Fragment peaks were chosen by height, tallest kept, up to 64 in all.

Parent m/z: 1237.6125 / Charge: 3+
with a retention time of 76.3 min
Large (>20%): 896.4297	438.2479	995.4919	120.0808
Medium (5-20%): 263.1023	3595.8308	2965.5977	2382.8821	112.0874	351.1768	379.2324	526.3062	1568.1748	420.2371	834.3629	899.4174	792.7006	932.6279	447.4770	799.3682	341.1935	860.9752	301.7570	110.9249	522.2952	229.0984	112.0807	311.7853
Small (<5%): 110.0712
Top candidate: FDLTPPALFSGDNMQISNNNIEALIVPMETPHGK
Est. probability: 0.60
Neutral mass: 3709.816 Da
Peaks accounted for: 341.1935: y3 +HGK | 438.2479: y4 +P | 799.3682: y7 +MET | 896.4297: y8 +P | 995.4919: y9 +V | 263.1023: b2 +FD | 420.2371: y4-H2O | 229.0984: internal PM | 379.2324: internal PPAL | 526.3062: internal PPALF | 110.0712: imm(H) | 120.0808: imm(F)

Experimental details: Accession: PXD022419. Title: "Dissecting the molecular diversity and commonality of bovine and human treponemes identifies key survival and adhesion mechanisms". Conditions of this sample: organism: Treponema pedis; material: cell pellet. Proteolysis was carried out with trypsin. These spectra were measured on Q Exactive.